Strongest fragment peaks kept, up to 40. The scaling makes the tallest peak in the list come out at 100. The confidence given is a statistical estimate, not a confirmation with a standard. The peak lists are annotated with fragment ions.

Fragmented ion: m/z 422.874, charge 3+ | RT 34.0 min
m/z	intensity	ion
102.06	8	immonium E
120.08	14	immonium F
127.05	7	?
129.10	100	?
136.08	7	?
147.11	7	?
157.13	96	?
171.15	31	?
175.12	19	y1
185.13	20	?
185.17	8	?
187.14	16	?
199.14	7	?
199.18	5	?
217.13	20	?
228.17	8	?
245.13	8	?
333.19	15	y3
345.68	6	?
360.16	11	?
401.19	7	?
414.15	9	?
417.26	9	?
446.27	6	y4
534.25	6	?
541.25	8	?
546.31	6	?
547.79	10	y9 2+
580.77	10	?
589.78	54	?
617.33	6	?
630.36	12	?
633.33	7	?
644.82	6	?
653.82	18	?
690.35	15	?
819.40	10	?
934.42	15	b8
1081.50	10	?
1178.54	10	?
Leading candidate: GDSRFEELSAR (confidence 90%)
Elemental formula: C52H83N17O20 | Monoisotopic mass: 1265.6000 Da | Matched intensity: 14% | Order not shown by the fragments: G1-D2, S3-E7, S9-A10
Likely also present: AIVVKPFDEGSENRK (4+, m/z 422.98): 147.11 is y1, 185.13 is b2, 417.26 is y3, 633.33 is y5, 690.35 is y6, 819.40 is y7, 1178.54 is y10

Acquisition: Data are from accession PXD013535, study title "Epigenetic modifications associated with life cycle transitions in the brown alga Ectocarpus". Sample from Ectocarpus siliculosus. Protein cleavage by trypsin. The instrument in this experiment was Q Exactive HF-X; ions were fragmented by HCD.